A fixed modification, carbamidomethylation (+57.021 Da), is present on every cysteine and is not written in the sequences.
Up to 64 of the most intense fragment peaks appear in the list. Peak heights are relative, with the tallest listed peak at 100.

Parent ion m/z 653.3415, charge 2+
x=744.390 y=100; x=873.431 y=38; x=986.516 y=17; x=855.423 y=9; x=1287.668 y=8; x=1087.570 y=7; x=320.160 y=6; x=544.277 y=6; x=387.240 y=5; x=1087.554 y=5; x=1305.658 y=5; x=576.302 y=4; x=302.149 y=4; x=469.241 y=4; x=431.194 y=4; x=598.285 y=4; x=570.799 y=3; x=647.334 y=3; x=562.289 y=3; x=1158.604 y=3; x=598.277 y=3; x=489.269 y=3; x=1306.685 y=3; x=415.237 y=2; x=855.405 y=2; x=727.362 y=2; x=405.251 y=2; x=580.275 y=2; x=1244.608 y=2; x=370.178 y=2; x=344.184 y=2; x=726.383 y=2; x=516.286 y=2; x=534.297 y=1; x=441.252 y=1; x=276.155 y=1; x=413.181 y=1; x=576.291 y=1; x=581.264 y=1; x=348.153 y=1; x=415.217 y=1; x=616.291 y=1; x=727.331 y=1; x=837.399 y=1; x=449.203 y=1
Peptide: FATIEPASNVEK (prob. 0.99)
Molecular formula: C58H92N14O20
Monoisotopic mass: 1304.6612 Da
Precursor mass error: +5.5 ppm
Intensity explained: 79%
Backbone bonds with an ion: 9 of 11
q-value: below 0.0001
Observed mass: 1304.668 Da
Fragment matches:
276.155	y2
302.149	b3-H2O
320.160	b3
344.184	TIE internal
415.217	ATIE internal
415.237	b4-H2O
469.241	PASNV internal
489.269	y4
534.297	a5
562.289	b5
570.799	y11-H2O++
576.302	y5
598.285	PASNVE internal
647.334	y6
726.383	y7-H2O
727.362	y7-NH3
744.390	y7
855.423	y8-H2O
873.431	y8
986.516	y9
1087.570	y10
1158.604	y11

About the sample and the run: The sample analysed here came from Chryseobacterium nematophagum. Digestion: trypsin. Data were collected on timsTOF HT.